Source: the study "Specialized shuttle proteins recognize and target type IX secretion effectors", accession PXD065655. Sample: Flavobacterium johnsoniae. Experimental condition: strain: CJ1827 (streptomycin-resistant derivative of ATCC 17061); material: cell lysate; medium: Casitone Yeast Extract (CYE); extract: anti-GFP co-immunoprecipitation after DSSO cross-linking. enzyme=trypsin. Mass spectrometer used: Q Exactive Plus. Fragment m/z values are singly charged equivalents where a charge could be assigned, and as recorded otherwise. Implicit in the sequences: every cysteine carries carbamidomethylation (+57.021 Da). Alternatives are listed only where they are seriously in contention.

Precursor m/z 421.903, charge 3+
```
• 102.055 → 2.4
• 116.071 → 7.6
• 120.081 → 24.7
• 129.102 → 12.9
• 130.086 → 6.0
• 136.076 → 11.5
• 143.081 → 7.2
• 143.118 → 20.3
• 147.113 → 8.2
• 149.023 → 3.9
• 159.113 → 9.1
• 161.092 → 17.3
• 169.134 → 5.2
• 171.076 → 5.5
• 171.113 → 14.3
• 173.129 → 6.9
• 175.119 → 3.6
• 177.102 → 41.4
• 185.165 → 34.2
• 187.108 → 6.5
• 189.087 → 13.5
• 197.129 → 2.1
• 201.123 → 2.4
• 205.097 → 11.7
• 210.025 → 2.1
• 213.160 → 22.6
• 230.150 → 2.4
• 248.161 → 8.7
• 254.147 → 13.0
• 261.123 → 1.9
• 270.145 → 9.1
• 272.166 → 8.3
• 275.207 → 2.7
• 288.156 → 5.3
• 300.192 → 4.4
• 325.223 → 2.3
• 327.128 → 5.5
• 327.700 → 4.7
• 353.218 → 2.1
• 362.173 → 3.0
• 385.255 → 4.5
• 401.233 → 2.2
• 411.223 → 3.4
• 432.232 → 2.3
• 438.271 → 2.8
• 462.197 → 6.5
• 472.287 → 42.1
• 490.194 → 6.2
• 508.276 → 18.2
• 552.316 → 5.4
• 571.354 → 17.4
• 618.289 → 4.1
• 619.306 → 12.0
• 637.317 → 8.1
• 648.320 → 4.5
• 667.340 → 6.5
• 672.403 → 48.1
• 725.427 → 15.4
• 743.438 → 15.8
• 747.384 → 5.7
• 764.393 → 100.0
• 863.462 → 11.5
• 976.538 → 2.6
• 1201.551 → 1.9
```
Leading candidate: TSVIVPDNYKK (0.99)
Mods: none; Elemental formula: C57H94N14O18; Calculated monoisotopic mass: 1262.6871 Da; Share of listed intensity explained: 34%; Organism: Flavobacterium johnsoniae
Annotated peaks: 764.393 (y6) | 161.092 (a2) | 189.087 (b2) | 129.102 (y1-H2O) | 136.076 (immonium Y) | 863.462 (y7) | 270.145 (b3-H2O) | 147.113 (y1) | 667.340 (y5) | 490.194 (PDNY internal) | 130.086 (y1-NH3) | 171.076 (b2-H2O) | 327.128 (PDN internal) | 552.316 (y4) | 288.156 (b3) | 300.192 (SVI internal) | 618.289 (PDNYK internal) | 438.271 (y3) | 275.207 (y2) | 976.538 (y8) | 432.232 (y7^2)